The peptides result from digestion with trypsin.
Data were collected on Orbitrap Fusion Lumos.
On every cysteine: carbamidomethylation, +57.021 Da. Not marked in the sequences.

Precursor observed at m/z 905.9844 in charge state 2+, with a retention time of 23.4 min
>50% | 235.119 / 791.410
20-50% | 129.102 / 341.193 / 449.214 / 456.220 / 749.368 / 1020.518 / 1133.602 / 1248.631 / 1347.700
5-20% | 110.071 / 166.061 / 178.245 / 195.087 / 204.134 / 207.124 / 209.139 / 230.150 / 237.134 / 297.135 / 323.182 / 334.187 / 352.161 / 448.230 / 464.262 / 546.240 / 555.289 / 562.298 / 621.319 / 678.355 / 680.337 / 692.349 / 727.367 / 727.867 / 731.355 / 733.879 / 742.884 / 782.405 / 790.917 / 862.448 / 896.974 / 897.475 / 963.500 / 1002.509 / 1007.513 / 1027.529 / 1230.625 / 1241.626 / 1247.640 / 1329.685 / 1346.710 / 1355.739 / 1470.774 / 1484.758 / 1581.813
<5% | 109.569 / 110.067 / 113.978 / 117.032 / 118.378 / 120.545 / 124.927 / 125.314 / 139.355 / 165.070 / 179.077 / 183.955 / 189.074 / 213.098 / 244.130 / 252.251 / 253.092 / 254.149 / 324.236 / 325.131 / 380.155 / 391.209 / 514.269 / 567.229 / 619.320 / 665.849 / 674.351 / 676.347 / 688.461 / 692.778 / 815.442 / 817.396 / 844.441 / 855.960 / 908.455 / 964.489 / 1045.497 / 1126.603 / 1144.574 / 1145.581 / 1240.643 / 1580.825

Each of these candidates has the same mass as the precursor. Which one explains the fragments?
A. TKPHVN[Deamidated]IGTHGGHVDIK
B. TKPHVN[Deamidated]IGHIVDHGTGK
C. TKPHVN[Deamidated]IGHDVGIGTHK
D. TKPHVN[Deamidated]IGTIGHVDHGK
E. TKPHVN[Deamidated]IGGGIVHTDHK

Option D, TKPHVN[Deamidated]IGTIGHVDHGK.

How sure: 99%
Assignments:
mz,ion
110.07,imm(H)
129.10,y1-H2O
195.09,GH internal
204.13,y2
207.12,PH-CO internal
209.14,HV-CO internal
230.15,b2
235.12,PH internal
237.13,HV internal
253.09,DH internal
323.18,y3-H2O
334.19,PHV internal
341.19,y3
352.16,HVN[Deamidated] internal
449.21,PHVN[Deamidated] internal
456.22,y4
464.26,b4
555.29,y5
562.30,PHVN[Deamidated]I internal
619.32,PHVN[Deamidated]IG internal
674.35,y13^2
678.36,b6
692.35,y6
727.37,b14-NH3^2
727.87,b14-NH3^2 iso1
731.36,y7-H2O
733.88,y14-H2O^2
742.88,y14^2
749.37,y7
782.41,y15-H2O^2
791.41,y15^2
844.44,y8-H2O
862.45,y8
896.97,precursor-H2O^2
897.48,precursor-NH3^2
963.50,y9
1002.51,y10-H2O
1020.52,y10
1133.60,y11
1230.63,y12-H2O
1248.63,y12
1329.69,y13-H2O
1347.70,y13
1355.74,b13
1470.77,b14
1484.76,y14
1581.81,y15